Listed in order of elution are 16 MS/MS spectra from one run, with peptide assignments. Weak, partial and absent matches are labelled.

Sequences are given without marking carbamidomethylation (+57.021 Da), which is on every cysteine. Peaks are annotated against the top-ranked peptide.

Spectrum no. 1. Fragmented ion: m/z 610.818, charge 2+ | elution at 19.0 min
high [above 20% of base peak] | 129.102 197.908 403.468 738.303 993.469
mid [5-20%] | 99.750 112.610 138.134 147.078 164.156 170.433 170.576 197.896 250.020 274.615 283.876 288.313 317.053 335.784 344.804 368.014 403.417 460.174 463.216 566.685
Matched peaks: 738.303 (y6); 993.469 (y9 +AAI); 129.102 (y1-H2O)
Likeliest peptide: KVAAIEQSSCK (prob. 60%); else another sequence or form (prob. 40%)
Neutral mass: 1219.621 Da

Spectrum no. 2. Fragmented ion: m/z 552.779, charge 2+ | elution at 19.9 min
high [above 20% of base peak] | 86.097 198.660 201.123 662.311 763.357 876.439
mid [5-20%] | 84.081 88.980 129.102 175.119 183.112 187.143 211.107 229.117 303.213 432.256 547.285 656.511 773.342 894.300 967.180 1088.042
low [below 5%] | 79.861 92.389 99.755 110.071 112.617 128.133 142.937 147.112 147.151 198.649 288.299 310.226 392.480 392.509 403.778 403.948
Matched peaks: 175.119 (y1 +R); 303.213 (y2 +K); 432.256 (y3 +E); 547.285 (y4 +D); 662.311 (y5 +D); 763.357 (y6 +T); 876.439 (y7 +L); 229.117 (b2 +EV); 211.107 (b2-H2O); 201.123 (a2); 84.081 (imm. K-NH3); 86.097 (imm. L/I)
Likeliest peptide: EVLTDDEKR (prob. 99%)
PTMs: none; Elemental formula: C45H77N13O19; Theoretical neutral mass: 1103.5459 Da; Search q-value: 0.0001; Protein: Putative DNAj (Hsp40) homolog, subfamily C, member (G4V985); Neutral mass: 1103.543 Da

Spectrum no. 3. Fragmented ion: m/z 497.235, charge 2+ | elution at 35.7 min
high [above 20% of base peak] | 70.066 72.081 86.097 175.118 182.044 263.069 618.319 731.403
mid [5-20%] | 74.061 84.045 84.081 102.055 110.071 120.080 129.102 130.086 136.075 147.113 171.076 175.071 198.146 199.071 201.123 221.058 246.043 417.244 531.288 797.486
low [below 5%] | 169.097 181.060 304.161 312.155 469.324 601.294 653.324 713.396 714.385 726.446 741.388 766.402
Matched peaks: 175.118 (y1 +R); 304.161 (y2 +E); 417.244 (y3 +L); 531.288 (y4 +N); 618.319 (y5 +S); 731.403 (y6 +L); 263.069 (b2 +DM[Oxidation]); 601.294 (y5-NH3); 713.396 (y6-H2O); 199.071 (b2-CH4SO); 312.155 (b3-CH4SO); 201.123 (int. LS); 84.045 (imm. E-H2O); 86.097 (imm. L/I); 102.055 (imm. E)
Likeliest peptide: DM[Oxidation]LSNLER (prob. 99%)
PTMs: oxidation on M2; Elemental formula: C39H68N12O16S; Theoretical neutral mass: 992.4597 Da; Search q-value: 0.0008; Protein: Putative heat shock protein (G4V8X9); Neutral mass: 992.455 Da

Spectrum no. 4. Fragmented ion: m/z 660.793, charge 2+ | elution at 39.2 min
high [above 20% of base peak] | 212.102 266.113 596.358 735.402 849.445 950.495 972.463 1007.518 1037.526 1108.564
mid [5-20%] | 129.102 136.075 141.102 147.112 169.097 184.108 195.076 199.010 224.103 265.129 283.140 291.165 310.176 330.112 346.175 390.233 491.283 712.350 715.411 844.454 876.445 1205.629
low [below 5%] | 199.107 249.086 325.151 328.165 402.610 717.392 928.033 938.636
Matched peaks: 147.112 (y1 +K); 310.176 (y2 +Y); 712.350 (y6); 972.463 (y8 +PY); 129.102 (y1-H2O); 136.075 (imm. Y)
Likeliest peptide: SNM[Oxidation]PYSLSDYK (prob. 90%)
PTMs: oxidation on M3; Elemental formula: C57H85N13O21S; Theoretical neutral mass: 1319.5704 Da; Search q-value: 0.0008; Protein: LLGL domain-containing protein (A0A5K4F378); Neutral mass: 1319.571 Da
Another precursor seems to contribute: NPASTNPFTVGSK [z=2] - 212.102 (b2); 283.140 (b3); 291.165 (y3); 390.233 (y4); 491.283 (y5); 735.402 (y7); 849.445 (y8); 950.495 (y9); 1037.526 (y10); 1108.564 (y11)

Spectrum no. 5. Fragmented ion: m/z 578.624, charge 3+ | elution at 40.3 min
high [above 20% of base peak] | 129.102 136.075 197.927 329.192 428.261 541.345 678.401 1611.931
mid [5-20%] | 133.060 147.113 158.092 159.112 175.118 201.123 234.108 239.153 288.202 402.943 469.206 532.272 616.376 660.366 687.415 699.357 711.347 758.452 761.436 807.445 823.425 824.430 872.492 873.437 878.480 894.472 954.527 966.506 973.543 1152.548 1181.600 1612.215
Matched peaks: 175.118 (y1 +R); 329.192 (y3 +PG); 428.261 (y4 +V); 541.345 (y5 +I); 678.401 (y6 +H); 807.445 (y7 +E); 878.480 (y8 +A); 158.092 (y1-NH3); 136.075 (imm. Y)
Likeliest peptide: YKDFTNSAEHIVPGR (prob. 98%)
PTMs: none; Elemental formula: C77H116N22O24; Theoretical neutral mass: 1732.8533 Da; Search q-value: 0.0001; Neutral mass: 1732.850 Da

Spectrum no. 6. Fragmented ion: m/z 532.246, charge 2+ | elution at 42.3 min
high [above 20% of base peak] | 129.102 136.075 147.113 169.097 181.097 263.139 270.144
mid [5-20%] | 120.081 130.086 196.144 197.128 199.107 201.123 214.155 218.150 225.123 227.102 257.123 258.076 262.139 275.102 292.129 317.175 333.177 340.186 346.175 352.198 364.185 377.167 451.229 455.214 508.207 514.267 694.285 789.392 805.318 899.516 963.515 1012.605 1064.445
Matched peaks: 147.113 (y1 +K); 262.139 (y2 +D); 377.167 (y3 +D); 508.207 (y4 +M); 694.285 (y5 +W); 129.102 (y1-H2O); 130.086 (y1-NH3); 805.318 (y6-NH3); 225.123 (b2-NH3); 352.198 (b3-H2O); 214.155 (a2)
Likeliest peptide: QIQWMDDK (prob. 99%)
PTMs: none; Elemental formula: C46H70N12O15S; Theoretical neutral mass: 1062.4804 Da; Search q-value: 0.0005; Protein: Family M13 non-peptidase homologue (M13 family) (A0A3Q0KBE3); Neutral mass: 1062.477 Da

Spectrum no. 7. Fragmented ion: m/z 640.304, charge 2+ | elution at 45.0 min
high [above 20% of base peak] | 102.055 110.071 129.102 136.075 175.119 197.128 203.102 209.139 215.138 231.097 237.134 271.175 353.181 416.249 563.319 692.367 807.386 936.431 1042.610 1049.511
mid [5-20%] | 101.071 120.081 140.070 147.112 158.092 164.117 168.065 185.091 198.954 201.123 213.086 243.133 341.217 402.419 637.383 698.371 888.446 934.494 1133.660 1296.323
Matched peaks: 147.112 (y1 +K); 416.249 (y4 +PTA); 563.319 (y5 +F); 692.367 (y6 +E); 807.386 (y7 +D); 936.431 (y8 +E); 1049.511 (y9 +L); 231.097 (b2 +TE); 129.102 (y1-H2O); 201.123 (y2-NH3); 213.086 (b2-H2O); 203.102 (a2); 215.138 (int. EL-CO); 243.133 (int. EL); 102.055 (imm. E); 120.081 (imm. F)
Likeliest peptide: TELEDEFPTAK (prob. 99%)
PTMs: none; Elemental formula: C56H86N12O22; Theoretical neutral mass: 1278.5980 Da; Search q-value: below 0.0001; Protein: RRM domain-containing protein (A0A5K4FAQ7); Neutral mass: 1278.593 Da

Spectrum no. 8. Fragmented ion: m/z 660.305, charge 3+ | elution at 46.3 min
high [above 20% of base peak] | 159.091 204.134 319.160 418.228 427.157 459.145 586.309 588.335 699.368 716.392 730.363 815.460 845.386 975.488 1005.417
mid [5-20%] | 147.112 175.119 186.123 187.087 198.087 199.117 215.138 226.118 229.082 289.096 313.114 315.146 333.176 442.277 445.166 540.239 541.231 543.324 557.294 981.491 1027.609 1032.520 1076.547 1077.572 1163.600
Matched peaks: 147.112 (y1 +K); 204.134 (y2 +G); 319.160 (y3 +D); 418.228 (y4 +V); 588.335 (y6 +GI); 716.392 (y7 +Q); 815.460 (y8 +V); 975.488 (y9 +C); 1076.547 (y10 +T); 445.166 (b4); 186.123 (y2-H2O); 699.368 (y7-NH3); 427.157 (b4-H2O); 540.239 (b5-H2O); 215.138 (int. TI); 289.096 (int. CQ)
Likeliest peptide: NDNTIGCQTCVQGIVDGK (prob. 99%)
PTMs: only the fixed ones; Elemental formula: C78H131N25O31S2; Theoretical neutral mass: 1977.8884 Da; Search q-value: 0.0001; Protein: MRH domain-containing protein (A0A3Q0KQP6); Neutral mass: 1977.893 Da
Another precursor seems to contribute: GAWCDGSPQWR [z=2] - 175.119 (y1); 315.146 (b3); 586.309 (y4); 730.363 (y6); 845.386 (y7); 1005.417 (y8)

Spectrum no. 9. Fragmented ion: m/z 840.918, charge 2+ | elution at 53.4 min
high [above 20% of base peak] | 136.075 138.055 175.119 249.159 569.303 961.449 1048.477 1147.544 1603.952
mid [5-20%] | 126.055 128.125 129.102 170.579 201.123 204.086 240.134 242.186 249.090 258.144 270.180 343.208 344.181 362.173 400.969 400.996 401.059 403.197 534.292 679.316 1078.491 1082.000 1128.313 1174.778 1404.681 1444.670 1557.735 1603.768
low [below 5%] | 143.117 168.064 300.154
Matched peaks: 175.119 (y1 +R); 679.316 (y6); 961.449 (y9 +PNA); 1048.477 (y10 +S); 1147.544 (y11 +V); 1404.681 (y14 +GSL); 534.292 (b5); 403.197 (b4-H2O); 249.159 (a2); 201.123 (int. SL); 240.134 (int. IGS-H2O); 258.144 (int. IGS); 136.075 (imm. Y)
Likeliest peptide: YIGSLVSPNAGANFDR (prob. 90%)
PTMs: none; Elemental formula: C74H113N21O24; Theoretical neutral mass: 1679.8267 Da; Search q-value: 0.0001; Neutral mass: 1679.821 Da

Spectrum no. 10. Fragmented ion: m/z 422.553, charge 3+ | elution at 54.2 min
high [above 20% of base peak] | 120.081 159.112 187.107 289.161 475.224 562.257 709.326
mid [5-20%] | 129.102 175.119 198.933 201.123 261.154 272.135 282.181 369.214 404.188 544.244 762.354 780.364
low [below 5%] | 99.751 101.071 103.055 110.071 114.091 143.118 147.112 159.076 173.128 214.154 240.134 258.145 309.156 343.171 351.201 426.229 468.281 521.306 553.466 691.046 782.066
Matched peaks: 175.119 (y1 +R); 289.161 (y2 +N); 404.188 (y3 +D); 475.224 (y4 +A); 562.257 (y5 +S); 709.326 (y6 +F); 780.364 (y7 +A); 187.107 (b2 +SV); 272.135 (y2-NH3); 544.244 (y5-H2O); 762.354 (y7-H2O); 282.181 (b3-H2O); 369.214 (b4-H2O); 468.281 (b5-H2O); 159.112 (a2); 159.076 (int. SA); 173.128 (int. LS-CO); 201.123 (int. LS); 240.134 (int. SVA-H2O); 258.145 (int. SVA); 120.081 (imm. F)
Likeliest peptide: SVLSVAFSADNR (prob. 99%)
PTMs: none; Elemental formula: C54H88N16O19; Theoretical neutral mass: 1264.6412 Da; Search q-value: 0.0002; Neutral mass: 1264.637 Da

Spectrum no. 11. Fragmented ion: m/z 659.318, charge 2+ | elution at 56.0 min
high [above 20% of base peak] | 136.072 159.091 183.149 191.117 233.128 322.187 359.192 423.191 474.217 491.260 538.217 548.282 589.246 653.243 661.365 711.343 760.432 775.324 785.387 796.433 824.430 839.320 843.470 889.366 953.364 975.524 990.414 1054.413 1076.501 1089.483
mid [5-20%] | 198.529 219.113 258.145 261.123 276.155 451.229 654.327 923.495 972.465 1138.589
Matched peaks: 785.387 (y6); 219.113 (b2 +AF); 191.117 (a2); 159.091 (imm. W)
Likeliest peptide: AFQWYLTNM[Oxidation]K (prob. 60%); else another sequence or form (prob. 40%)
Neutral mass: 1316.621 Da

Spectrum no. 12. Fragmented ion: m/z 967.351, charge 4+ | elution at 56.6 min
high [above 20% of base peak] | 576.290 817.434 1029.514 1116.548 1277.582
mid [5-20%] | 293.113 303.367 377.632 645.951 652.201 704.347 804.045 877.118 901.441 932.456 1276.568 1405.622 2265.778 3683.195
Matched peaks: 576.290 (y4); 704.347 (y5 +Q); 817.434 (y6 +L); 932.456 (y7 +D); 1029.514 (y8 +P); 1116.548 (y9 +S); 1276.568 (y10 +C); 1405.622 (y11 +E); 293.113 (int. EY)
Likeliest peptide: LCGM[Oxidation]EGEECM[Oxidation]DDFNCCEEYECSPDLQCQLR (prob. 90%)
PTMs: oxidation on M4 and oxidation on M10; Elemental formula: C150H228N42O62S8; Theoretical neutral mass: 3865.3745 Da; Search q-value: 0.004; Protein: Secretory peptide (G4VEZ6); Neutral mass: 3865.375 Da

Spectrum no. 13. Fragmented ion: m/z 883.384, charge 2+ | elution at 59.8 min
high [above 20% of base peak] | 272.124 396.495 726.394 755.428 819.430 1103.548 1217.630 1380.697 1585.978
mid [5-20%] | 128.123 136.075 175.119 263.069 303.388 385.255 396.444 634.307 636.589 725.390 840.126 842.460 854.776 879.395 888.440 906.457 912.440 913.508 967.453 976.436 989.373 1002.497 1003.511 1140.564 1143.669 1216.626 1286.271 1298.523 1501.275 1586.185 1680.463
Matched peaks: 819.430 (y7); 906.457 (y8 +S); 1140.564 (y10 +YA); 755.428 (y7-CH4SO); 842.460 (y8-CH4SO); 888.440 (y8-H2O); 136.075 (imm. Y)
Likeliest peptide: SFM[Oxidation]DEYASPLDSLM[Oxidation]K (prob. 60%); else another sequence or form (prob. 40%)
Neutral mass: 1764.753 Da
Another precursor seems to contribute: GDVLYLTNYPNEPIR [z=2] - 175.119 (y1); 272.124 (b3); 385.255 (y3); 725.390 (y6); 1002.497 (y8); 1103.548 (y9); 1216.626 (y10)

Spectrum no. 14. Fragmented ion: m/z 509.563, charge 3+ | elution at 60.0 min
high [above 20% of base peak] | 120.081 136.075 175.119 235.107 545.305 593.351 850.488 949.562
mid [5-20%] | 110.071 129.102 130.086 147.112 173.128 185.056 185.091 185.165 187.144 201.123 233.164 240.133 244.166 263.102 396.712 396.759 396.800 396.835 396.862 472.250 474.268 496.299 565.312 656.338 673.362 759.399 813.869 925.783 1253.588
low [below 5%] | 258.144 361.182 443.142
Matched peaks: 175.119 (y1 +R); 361.182 (y3 +AD); 474.268 (y4 +L); 545.305 (y5 +A); 673.362 (y6 +Q); 656.338 (y6-NH3); 443.142 (b4-H2O); 136.075 (imm. Y)
Likeliest peptide: DDETMYVQALADR (prob. 90%)
PTMs: none; Elemental formula: C63H99N17O25S; Theoretical neutral mass: 1525.6719 Da; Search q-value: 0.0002; Protein: Arp2/3 complex 34 kDa subunit (G4VMP1); Neutral mass: 1525.667 Da

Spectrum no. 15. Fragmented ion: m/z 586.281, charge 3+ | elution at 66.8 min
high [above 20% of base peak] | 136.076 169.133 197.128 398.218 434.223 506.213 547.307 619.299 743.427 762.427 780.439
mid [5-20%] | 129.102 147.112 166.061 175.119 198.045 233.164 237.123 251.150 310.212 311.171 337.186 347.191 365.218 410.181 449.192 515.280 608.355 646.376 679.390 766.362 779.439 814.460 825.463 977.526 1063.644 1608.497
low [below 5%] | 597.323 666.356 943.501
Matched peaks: 175.119 (y1 +R); 449.192 (y4 +GCG); 506.213 (y5 +G); 619.299 (y6 +L); 766.362 (y7 +F)
Likeliest peptide: EGAVFTGDTLFLGGCGR (prob. 90%)
PTMs: only the fixed ones; Elemental formula: C76H117N21O25S; Theoretical neutral mass: 1755.8250 Da; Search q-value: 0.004; Neutral mass: 1755.821 Da
Another precursor seems to contribute: IHFPLATYAPVISAEK [z=3] - 147.112 (y1); 251.150 (b2); 347.191 (y3); 398.218 (b3); 434.223 (y4); 547.307 (y5); 608.355 (b5); 646.376 (y6); 679.390 (b6); 743.427 (y7); 780.439 (b7); 814.460 (y8); 943.501 (b8); 977.526 (y9)

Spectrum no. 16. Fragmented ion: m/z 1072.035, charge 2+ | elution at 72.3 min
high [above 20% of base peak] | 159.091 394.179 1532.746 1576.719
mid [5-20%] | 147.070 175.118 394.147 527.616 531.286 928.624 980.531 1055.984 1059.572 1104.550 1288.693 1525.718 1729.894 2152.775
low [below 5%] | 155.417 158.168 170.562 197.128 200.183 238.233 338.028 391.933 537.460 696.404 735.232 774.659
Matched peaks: 175.118 (y1 +R); 531.286 (y5); 1059.572 (y10); 1532.746 (y14); 159.091 (imm. W)
Likeliest peptide: IDWPVDETQSSQLIGLADR (prob. 90%)
PTMs: none; Elemental formula: C93H147N25O33; Theoretical neutral mass: 2142.0593 Da; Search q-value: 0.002; Protein: Cadherin domain-containing protein (A0A5K4EDH1); Neutral mass: 2142.055 Da

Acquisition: The sample comes from Schistosoma mansoni. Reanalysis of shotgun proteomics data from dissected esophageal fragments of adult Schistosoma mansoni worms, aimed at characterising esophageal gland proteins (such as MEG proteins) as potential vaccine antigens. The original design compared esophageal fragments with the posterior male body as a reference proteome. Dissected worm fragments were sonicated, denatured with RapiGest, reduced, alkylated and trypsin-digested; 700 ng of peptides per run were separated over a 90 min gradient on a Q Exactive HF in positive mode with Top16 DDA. Protease used: trypsin. Recorded on Q Exactive HF.